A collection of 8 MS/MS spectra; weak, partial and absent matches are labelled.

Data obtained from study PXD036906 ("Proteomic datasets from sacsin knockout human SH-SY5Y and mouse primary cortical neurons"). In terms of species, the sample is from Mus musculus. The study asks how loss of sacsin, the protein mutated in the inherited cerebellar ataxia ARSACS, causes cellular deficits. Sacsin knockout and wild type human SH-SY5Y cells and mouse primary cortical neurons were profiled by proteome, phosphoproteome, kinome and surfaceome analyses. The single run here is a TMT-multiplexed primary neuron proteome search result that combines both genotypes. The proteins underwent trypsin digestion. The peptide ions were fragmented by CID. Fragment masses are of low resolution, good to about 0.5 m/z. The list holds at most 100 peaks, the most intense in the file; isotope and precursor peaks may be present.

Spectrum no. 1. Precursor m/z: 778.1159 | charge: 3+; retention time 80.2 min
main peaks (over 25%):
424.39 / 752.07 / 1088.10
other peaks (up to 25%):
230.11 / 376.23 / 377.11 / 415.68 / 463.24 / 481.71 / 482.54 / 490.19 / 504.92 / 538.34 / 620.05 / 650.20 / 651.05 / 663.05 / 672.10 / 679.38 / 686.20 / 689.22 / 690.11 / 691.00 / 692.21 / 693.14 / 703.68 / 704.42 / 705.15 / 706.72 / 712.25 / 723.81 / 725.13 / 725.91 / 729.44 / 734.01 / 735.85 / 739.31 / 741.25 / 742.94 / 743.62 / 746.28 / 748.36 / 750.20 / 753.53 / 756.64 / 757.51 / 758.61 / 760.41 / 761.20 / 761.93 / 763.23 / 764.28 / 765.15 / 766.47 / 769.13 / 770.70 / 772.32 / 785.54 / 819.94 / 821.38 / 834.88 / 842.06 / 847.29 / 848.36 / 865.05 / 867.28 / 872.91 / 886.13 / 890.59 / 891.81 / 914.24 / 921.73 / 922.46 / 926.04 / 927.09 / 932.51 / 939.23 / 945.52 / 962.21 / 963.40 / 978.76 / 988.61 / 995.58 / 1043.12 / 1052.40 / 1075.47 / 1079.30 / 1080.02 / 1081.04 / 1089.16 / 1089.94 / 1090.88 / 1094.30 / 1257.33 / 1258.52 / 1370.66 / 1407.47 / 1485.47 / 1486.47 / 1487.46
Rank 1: [TMT6plex]-FIC[Carbamidomethyl]IYPAYLN[Deamidated]NK[TMT6plex]K[TMT6plex] (very likely, 95%)
Formula: C102[13C]12H177N20[15N]3O26S | Error: -0.5 ppm | Cleavages seen: 8 of 12
Fragment ions: 847.29 is y3 +NK[TMT6plex]K[TMT6plex], 424.39 is y3++, 962.21 is y4 +N[Deamidated], 481.71 is y4++, 1075.47 is y5 +L, 703.68 is y8++ +PAY, 785.54 is y9++ +Y, 922.46 is y11++ +C[Carbamidomethyl]I, 490.19 is b2 +[TMT6plex]-FI, 650.20 is b3 +C[Carbamidomethyl], 763.23 is b4 +I, 926.04 is b5 +Y, 1094.30 is b7 +PA, 1257.33 is b8 +Y, 1485.47 is b10 +LN[Deamidated], 978.76 is b12++ or y12++, 764.28 is b4 isotope, 848.36 is y3 isotope, 963.40 is y4 isotope, 1258.52 is b8 isotope

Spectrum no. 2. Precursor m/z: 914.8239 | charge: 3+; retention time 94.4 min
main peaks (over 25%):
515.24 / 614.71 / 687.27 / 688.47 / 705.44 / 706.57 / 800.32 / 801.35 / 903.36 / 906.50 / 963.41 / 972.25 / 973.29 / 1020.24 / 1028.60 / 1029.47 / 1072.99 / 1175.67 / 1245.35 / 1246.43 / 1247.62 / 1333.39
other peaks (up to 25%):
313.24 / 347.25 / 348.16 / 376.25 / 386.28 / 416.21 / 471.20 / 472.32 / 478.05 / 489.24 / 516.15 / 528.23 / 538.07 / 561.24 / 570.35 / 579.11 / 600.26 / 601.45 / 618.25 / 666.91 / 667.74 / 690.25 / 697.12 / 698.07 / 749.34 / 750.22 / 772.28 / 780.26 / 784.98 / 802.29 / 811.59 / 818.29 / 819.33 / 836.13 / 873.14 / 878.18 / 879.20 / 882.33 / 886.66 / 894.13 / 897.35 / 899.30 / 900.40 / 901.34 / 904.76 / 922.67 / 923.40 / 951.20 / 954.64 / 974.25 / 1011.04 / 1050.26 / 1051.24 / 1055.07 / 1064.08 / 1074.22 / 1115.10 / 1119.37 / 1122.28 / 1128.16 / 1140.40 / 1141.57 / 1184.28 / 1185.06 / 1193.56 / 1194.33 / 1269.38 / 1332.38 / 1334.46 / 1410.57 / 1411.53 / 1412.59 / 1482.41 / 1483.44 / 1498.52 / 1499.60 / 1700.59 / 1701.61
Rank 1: no reliable match

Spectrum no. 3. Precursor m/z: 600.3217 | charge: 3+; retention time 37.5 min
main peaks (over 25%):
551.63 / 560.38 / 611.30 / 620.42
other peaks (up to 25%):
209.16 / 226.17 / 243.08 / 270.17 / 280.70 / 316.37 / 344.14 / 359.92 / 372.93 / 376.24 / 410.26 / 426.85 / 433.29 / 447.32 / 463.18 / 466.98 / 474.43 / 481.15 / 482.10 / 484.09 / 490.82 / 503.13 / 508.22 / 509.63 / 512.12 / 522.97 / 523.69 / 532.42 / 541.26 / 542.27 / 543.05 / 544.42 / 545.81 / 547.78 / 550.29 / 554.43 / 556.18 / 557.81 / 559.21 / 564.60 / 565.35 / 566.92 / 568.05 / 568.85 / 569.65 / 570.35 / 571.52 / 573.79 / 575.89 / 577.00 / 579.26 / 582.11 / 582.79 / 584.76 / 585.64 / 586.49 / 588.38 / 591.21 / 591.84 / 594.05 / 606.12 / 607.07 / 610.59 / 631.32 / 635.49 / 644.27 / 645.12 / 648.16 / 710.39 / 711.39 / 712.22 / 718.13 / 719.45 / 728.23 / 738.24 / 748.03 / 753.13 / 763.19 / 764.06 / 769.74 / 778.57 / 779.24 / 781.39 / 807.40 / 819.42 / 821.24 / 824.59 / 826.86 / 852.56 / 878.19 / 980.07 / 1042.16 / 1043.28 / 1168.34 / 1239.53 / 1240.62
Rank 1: NQTPAPTAAQTSAPSK[TMT6plex] (near certain, 99%)
Formula: C73[13C]4H128N21[15N]O27 | Error: +0.5 ppm | Cleavages seen: 8 of 15
Fragment ions: 376.24 is y1 +K[TMT6plex], 463.18 is y2 +S, 560.38 is y3 +P, 280.70 is y3++, 631.32 is y4 +A, 644.27 is y11++, 243.08 is b2 +NQ, 344.14 is b3 +T, 512.12 is b5 +PA, 541.26 is b11++, 584.76 is b12++ +S, 1239.53 is b13 +A, 620.42 is b13++, 719.45 is y13-H2O++, 591.21 is b6-H2O, 575.89 is b12-H2O++, 611.30 is b13-H2O++, 1240.62 is b13 isotope

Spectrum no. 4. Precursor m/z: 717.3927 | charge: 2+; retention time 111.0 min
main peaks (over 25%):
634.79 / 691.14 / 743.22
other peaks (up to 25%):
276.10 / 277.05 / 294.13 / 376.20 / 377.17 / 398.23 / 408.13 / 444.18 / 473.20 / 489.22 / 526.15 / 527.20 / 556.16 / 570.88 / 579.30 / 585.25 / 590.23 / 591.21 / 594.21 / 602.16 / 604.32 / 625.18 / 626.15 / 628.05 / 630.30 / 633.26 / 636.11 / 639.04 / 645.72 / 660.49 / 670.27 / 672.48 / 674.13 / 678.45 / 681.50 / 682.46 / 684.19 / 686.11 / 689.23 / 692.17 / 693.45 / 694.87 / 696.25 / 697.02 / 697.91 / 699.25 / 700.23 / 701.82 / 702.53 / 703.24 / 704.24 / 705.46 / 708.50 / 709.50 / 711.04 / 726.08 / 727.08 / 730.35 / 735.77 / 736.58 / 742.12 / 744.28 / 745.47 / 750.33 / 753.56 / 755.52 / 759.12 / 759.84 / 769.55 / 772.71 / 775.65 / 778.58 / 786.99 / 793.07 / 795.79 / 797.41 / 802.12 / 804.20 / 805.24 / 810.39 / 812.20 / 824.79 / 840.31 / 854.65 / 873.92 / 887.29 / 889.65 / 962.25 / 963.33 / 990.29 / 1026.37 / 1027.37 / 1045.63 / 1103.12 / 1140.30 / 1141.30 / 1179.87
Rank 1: [TMT6plex]-TLWLPWNQF (near certain, 99%)
Formula: C69[13C]4H101N14[15N]O15 | Error: +0.2 ppm | Cleavages seen: 5 of 8
Fragment ions: 408.13 is y3 +NQF, 691.14 is y5 +PW, 804.20 is y6 +L, 990.29 is y7 +W, 444.18 is b2 +[TMT6plex]-TL, 630.30 is b3 +W, 743.22 is b4 +L, 1026.37 is b6 +PW, 1140.30 is b7 +N, 674.13 is y5-NH3, 708.50 is p-H2O++, 692.17 is y5 isotope, 744.28 is b4 isotope, 805.24 is y6 isotope, 1027.37 is b6 isotope, 1141.30 is b7 isotope

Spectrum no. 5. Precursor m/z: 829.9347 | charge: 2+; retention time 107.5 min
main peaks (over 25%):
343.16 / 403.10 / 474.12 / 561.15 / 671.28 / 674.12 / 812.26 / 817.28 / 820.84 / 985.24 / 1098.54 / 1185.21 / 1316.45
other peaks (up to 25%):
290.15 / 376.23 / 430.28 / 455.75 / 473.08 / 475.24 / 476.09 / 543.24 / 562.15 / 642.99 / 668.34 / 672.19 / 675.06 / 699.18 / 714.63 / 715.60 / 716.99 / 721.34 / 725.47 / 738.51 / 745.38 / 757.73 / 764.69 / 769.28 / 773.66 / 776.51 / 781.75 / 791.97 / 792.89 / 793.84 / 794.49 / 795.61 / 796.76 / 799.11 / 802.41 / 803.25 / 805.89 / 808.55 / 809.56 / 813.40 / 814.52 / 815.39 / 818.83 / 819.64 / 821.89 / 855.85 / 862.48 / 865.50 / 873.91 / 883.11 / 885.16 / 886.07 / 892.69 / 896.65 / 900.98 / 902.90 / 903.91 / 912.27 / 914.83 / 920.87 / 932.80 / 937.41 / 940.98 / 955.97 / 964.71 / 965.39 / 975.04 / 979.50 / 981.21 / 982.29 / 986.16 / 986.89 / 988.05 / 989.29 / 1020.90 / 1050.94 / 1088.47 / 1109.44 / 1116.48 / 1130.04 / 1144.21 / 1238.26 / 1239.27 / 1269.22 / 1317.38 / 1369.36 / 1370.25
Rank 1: [TMT6plex]-LSIQC[Trioxidation]YLSALDR (very likely, 85%) or something unlisted (long shot, 15%)
Formula: C68[13C]4H120N17[15N]O24S | Error: +0.0 ppm | Cleavages seen: 9 of 11
Fragment ions: 290.15 is y2 +DR, 403.10 is y3 +L, 474.12 is y4 +A, 561.15 is y5 +S, 674.12 is y6 +L, 988.05 is y8 +C[Trioxidation]Y, 1116.48 is y9 +Q, 1316.45 is y11 +SI, 343.16 is b1 +[TMT6plex]-L, 430.28 is b2 +S, 543.24 is b3 +I, 671.28 is b4 +Q, 985.24 is b6 +C[Trioxidation]Y, 1098.54 is b7 +L, 820.84 is p-H2O++, 475.24 is y4 isotope, 562.15 is y5 isotope, 672.19 is b4 isotope, 675.06 is y6 isotope, 986.16 is b6 isotope, 1317.38 is y11 isotope

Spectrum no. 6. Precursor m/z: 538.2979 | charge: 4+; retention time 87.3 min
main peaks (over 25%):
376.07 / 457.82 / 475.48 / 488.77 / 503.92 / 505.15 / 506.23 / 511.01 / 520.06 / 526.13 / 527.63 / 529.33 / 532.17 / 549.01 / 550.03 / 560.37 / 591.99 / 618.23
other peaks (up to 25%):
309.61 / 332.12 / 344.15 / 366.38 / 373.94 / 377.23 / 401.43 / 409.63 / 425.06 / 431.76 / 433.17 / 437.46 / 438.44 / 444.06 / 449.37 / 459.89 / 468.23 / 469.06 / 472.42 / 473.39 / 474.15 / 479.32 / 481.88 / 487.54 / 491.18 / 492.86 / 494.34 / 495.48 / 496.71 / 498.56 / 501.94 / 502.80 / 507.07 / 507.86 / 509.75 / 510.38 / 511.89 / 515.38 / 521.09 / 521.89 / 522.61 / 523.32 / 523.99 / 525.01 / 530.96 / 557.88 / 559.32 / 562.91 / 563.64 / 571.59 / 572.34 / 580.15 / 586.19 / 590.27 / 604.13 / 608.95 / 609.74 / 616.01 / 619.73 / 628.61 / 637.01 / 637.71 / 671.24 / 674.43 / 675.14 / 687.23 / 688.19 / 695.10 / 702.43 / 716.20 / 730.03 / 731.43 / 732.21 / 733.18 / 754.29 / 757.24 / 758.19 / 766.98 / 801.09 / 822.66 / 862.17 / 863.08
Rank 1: [TMT6plex]-LTNENLDLMEQLEK[TMT6plex] at M+2 (near certain, 99%)
Formula: C87[13C]8H160N20[15N]2O31S | Cleavages seen: 8 of 13
Fragment ions: 376.07 is y1 +K[TMT6plex], 505.15 is y2 +E, 618.23 is y3 +L, 503.92 is y6++ +MEQ, 560.37 is y7++ +L, 674.43 is y9++ +LD, 731.43 is y10++ +N, 444.06 is b2 +[TMT6plex]-LT, 687.23 is b4 +NE, 515.38 is b7++ +NLD, 377.23 is y1 isotope

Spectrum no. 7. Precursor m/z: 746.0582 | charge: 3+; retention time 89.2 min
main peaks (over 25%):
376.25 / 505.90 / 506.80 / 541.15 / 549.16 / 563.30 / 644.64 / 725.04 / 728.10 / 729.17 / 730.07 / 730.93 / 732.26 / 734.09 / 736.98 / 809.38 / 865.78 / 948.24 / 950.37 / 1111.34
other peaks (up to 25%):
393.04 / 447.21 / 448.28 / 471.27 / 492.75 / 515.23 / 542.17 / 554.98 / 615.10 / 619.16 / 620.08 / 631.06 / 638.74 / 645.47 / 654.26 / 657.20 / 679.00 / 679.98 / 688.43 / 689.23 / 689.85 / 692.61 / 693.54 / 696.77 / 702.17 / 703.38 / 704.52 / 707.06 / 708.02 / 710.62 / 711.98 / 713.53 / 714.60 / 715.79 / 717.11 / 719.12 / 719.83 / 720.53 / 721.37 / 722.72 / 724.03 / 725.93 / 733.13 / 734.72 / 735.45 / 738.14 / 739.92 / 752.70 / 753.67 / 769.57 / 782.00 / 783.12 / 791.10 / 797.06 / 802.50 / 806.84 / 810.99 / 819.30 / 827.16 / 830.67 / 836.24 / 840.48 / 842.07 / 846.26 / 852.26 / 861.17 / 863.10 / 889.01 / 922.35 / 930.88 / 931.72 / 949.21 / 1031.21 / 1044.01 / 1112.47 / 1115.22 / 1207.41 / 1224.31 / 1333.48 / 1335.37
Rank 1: [TMT6plex]-TFHDPNAIYSELILW[Dioxidation]R (very likely, 90%)
Formula: C101[13C]4H155N24[15N]O29 | Error: +0.0 ppm | Cleavages seen: 11 of 15
Fragment ions: 393.04 is y2 +W[Dioxidation]R, 619.16 is y4 +IL, 732.26 is y5 +L, 861.17 is y6 +E, 948.24 is y7 +S, 1111.34 is y8 +Y, 1224.31 is y9 +I, 615.10 is b3 +[TMT6plex]-TFH, 827.16 is b5 +DP, 506.80 is b7++ +NA, 563.30 is b8++ +I, 644.64 is b9++ +Y, 752.70 is b11++ +SE, 809.38 is b12++ +L, 865.78 is b13++ +I, 922.35 is b14++ +L, 1031.21 is b15++ +W[Dioxidation], 702.17 is a4, 620.08 is y4 isotope, 733.13 is y5 isotope, 949.21 is y7 isotope, 1112.47 is y8 isotope

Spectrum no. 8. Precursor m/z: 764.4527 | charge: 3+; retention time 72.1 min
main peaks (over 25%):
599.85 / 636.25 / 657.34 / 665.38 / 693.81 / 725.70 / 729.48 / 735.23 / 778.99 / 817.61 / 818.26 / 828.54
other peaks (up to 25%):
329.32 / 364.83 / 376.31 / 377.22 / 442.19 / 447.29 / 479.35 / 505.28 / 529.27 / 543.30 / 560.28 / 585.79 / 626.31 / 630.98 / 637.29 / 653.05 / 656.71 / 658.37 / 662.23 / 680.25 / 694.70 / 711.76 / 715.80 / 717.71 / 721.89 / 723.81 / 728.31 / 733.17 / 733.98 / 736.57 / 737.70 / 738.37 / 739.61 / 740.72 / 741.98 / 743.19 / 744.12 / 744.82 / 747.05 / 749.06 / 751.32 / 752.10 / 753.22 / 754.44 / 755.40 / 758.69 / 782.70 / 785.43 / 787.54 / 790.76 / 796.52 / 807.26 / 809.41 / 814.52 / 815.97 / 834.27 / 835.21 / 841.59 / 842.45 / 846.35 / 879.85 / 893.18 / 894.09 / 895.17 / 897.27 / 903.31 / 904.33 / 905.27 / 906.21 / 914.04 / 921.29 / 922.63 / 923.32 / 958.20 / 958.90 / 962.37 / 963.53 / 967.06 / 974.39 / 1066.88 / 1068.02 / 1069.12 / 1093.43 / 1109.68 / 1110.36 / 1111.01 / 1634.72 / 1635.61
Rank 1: [TMT6plex]-K[TMT6plex]LQEQLMGAVVMEK[TMT6plex] (near certain, 99%)
Formula: C93[13C]12H182N21[15N]3O27S2 | Error: +0.1 ppm | Cleavages seen: 10 of 13
Fragment ions: 376.31 is y1 +K[TMT6plex], 505.28 is y2 +E, 636.25 is y3 +M, 735.23 is y4 +V, 834.27 is y5 +V, 962.37 is y7 +GA, 1093.43 is y8 +M, 796.52 is y12++, 543.30 is b5++, 599.85 is b6++ +L, 665.38 is b7++ +M, 693.81 is b8++ +G, 729.48 is b9++ +A, 778.99 is b10++ +V, 894.09 is b12++ +VM, 958.90 is b13++ +E, 828.54 is b3 or b11++, 758.69 is p-H2O+++, 377.22 is y1 isotope, 637.29 is y3 isotope, 835.21 is y5 isotope, 963.53 is y7 isotope